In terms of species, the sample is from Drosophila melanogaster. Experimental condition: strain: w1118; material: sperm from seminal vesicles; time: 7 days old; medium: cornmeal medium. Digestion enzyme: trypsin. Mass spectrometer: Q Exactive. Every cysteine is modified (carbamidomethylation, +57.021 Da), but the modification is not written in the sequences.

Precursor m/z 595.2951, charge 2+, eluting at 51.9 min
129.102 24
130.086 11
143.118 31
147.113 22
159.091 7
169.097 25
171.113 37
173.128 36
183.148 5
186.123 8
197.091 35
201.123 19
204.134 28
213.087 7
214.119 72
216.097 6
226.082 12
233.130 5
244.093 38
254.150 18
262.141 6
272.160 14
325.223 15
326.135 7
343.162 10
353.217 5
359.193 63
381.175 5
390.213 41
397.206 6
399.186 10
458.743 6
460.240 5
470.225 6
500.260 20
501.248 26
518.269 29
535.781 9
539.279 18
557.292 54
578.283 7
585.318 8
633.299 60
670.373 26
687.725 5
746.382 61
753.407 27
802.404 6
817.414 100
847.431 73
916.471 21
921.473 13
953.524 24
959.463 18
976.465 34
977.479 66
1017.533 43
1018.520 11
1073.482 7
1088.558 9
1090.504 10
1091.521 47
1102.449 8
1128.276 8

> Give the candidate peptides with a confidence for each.
VNETLDQWGK (0.99)

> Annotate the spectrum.
| m/z | ion |
|---|---|
| 129.102 | y1-H2O |
| 130.086 | y1-NH3 |
| 147.113 | y1 |
| 159.091 | immonium W |
| 186.123 | a2 |
| 197.091 | b2-NH3 |
| 204.134 | y2 |
| 214.119 | b2 |
| 216.097 | int NE-CO |
| 226.082 | int NE-H2O |
| 244.093 | int NE |
| 326.135 | b3-NH3 |
| 343.162 | b3 |
| 390.213 | y3 |
| 500.260 | y4-H2O |
| 501.248 | y4-NH3 |
| 518.269 | y4 |
| 539.279 | b5-H2O |
| 557.292 | b5 |
| 633.299 | y5 |
| 746.382 | y6 |
| 847.431 | y7 |
| 976.465 | y8 |
| 1073.482 | y9-NH3 |
Likely also present: VATVM[Oxidation]LPTPDK (2+, m/z 594.32): b2 171.113, y2 262.141, b3 272.160, y3 359.193, y4 460.240, y6 670.373, y7 817.414, y9 1017.533